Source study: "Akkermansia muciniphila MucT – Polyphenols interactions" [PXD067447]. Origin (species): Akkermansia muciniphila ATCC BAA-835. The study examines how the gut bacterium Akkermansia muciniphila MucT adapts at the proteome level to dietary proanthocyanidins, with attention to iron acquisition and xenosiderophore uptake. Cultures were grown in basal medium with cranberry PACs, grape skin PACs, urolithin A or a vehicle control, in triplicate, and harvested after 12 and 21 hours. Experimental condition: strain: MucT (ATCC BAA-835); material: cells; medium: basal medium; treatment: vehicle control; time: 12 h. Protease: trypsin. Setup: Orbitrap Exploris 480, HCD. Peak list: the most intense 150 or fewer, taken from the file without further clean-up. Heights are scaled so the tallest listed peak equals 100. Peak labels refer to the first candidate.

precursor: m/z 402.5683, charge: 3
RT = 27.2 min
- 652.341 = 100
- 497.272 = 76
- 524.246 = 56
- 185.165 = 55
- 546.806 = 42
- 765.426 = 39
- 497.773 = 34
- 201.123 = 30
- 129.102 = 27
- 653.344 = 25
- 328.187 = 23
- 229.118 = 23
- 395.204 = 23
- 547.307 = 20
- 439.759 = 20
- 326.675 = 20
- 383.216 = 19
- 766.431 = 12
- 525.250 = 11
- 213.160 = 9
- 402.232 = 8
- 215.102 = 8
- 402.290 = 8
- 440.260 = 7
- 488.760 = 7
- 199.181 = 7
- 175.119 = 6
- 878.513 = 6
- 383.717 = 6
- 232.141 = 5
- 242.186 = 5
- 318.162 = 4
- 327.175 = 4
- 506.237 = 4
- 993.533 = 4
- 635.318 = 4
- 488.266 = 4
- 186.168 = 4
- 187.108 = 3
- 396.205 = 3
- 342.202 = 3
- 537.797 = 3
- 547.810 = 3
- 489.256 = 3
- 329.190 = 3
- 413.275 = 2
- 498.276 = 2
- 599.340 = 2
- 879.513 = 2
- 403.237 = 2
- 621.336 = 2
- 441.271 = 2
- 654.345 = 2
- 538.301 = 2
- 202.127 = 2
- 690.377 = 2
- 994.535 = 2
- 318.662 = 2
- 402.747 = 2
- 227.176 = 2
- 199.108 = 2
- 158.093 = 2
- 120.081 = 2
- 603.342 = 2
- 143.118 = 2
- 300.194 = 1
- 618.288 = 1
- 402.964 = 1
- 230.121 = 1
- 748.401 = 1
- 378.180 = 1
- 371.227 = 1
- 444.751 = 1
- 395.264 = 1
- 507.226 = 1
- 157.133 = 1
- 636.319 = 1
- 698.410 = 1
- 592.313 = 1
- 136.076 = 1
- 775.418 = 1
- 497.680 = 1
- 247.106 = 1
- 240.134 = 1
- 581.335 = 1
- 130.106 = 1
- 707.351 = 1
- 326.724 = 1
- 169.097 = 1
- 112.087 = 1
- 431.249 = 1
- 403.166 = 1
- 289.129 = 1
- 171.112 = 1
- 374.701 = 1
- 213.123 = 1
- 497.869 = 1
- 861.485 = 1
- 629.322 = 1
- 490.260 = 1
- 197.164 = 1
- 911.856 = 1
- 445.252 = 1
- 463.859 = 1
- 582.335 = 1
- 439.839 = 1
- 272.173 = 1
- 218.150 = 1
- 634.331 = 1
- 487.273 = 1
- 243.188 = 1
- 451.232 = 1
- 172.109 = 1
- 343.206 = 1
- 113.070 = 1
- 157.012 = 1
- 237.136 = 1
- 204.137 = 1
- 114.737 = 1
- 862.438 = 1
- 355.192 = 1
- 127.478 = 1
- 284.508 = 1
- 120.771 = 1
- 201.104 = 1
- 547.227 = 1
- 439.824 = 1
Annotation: imm R-NH3 112.087, imm Y 136.076, y1-NH3 158.093, y1 175.119, a2 185.165, a2+i 186.168, internal VD-CO 187.108, internal LI-CO 199.181, internal DL-CO 201.123, internal DL-CO+i 202.127, b2 213.160, internal VD 215.102, internal LI 227.176, internal DL 229.118, internal DL+i 230.121, y2 232.141, internal IK 242.186, internal IK+i 243.188, a3 300.194, y5-NH3(2+) 318.162, y5-NH3(2+)+i 318.662, y5(2+) 326.675, y5(2+)+i 327.175, b3 328.187, b3+i 329.190, internal DLI 342.202, internal DLI+i 343.206, internal IKE 371.227, y6-NH3(2+) 374.701, y3-NH3 378.180, y6(2+) 383.216, y6(2+)+i 383.717, y3 395.204, y3+i 396.205, a4 413.275, y7-NH3(2+) 431.249, y7(2+) 439.759, y7(2+)+i 440.260, b4 441.271, y8-H2O(2+) 488.266, y8-NH3(2+) 488.760, y8(2+) 497.272, y8(2+)+i 497.773, y8(2+)+2i 498.276, y4-H2O 506.237, y4 524.246, y4+i 525.250, y9-H2O(2+) 537.797, y9-H2O(2+)+i 538.301, y9(2+) 546.806, y9(2+)+i 547.307, y9(2+)+2i 547.810, y5-H2O 634.331, y5-NH3 635.318, y5-NH3+i 636.319, y5 652.341, y5+i 653.344, y5+2i 654.345, y6-NH3 748.401, y6 765.426, y6+i 766.431, y7-NH3 861.485, y7 878.513, y7+i 879.513, y8 993.533, y8+i 994.535
Best candidate: LVDLIKEYGR
ID confidence: secure
Mods: none; Molecular formula: C55H92N14O16; Error: +1.2 ppm; Matched intensity: 88%; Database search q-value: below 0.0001; Protein match: 4-hydroxy-3-methylbut-2-en-1-yl diphosphate synthase (flavodoxin) (ispG, B2UKT9); Precursor neutral mass: 1204.683 Da; Order taken from the database: none